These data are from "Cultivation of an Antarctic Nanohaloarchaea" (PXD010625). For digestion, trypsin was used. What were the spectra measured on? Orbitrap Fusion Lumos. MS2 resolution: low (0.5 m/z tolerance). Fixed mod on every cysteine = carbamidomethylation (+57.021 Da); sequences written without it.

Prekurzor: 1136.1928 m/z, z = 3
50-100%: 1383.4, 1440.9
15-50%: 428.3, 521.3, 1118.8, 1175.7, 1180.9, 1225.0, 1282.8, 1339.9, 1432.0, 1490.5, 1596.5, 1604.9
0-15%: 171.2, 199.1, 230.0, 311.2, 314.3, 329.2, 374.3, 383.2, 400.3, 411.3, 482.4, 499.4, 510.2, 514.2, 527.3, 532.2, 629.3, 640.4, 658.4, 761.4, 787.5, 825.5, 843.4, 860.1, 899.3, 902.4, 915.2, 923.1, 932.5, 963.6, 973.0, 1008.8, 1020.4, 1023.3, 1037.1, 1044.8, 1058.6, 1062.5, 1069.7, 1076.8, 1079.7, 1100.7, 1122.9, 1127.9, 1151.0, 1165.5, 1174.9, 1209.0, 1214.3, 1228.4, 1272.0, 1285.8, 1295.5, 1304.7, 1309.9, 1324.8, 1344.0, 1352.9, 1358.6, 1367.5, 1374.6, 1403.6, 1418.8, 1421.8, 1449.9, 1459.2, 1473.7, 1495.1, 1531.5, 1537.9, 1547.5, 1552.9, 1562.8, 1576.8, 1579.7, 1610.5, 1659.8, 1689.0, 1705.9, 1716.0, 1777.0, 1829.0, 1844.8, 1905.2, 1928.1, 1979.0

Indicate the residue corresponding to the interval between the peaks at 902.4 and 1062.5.
It works out to 160.1, which fits cysteine (C) with carbamidomethylation (residue mass 160.0).

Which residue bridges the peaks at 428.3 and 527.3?
Difference 99.0, in line with valine (V) (residue mass 99.1).

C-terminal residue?
Glutamate [E].

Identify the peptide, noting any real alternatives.
VVDNVDSDDVIYEVGERVVELCDEHPLYE (confidence 99%)

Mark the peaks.
311.2  y(2)
521.3  y(4)
658.4  y(5)
787.5  y(6)
902.4  y(7)
1062.5  y(8)
1304.7  y(10)
1403.6  y(11)
1844.8  y(15)
923.1  y(15)++
1037.1  y(17)++
1118.8  y(18)++
1174.9  y(19)++
1225.0  y(20)++
1339.9  y(22)++
1383.4  y(23)++
1440.9  y(24)++
1490.5  y(25)++
1547.5  y(26)++
1604.9  y(27)++
199.1  b(2)
314.3  b(3)
428.3  b(4)
527.3  b(5)
1058.6  b(10)
1562.8  b(14)
640.4  y(5)-H2O
510.2  b(5)-NH3
171.2  a(2)
1432.0  y(24)-H2O++ or y(24)-NH3++